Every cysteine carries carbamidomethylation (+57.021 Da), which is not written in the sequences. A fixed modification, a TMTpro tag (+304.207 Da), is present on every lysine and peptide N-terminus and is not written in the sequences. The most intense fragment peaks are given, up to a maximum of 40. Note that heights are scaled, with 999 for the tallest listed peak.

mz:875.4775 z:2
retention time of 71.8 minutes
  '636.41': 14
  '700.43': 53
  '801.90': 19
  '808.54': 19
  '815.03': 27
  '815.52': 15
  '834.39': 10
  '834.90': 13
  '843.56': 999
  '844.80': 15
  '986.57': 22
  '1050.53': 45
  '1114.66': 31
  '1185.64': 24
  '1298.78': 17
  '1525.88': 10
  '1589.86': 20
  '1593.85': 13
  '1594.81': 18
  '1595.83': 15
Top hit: M[+15.9949]LAGLEDVNAGAIR (confidence 90%)
PTMs: oxidation on M1; Theoretical neutral mass: 1748.9416 Da; Precursor mass error: -0.6 ppm; Backbone bonds with an ion: 3 of 13; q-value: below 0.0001; From protein: Glycerol-3-phosphate ABC transporter, ATP-binding protein UgpC (KY5_3725, A0A291QBA0); Protein's organism: Streptomyces formicae; Order taken from the database: M1-L2, G4-D7, V8-R14
Fragment annotation: b3 = 636.41, y7 = 700.43, b7 = 1050.53, y11 = 1114.66, y12 = 1185.64

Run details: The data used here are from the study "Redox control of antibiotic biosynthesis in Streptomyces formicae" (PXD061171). The sample under study is from Streptomyces formicae. Experimental condition: material: whole-cell biomass; medium: SFM agar; time: 5 days growth. The proteins had been digested by trypsin. The measurements used Orbitrap Eclipse as the mass spectrometer and CID for fragmentation. Fragment m/z values are accurate only to about 0.5.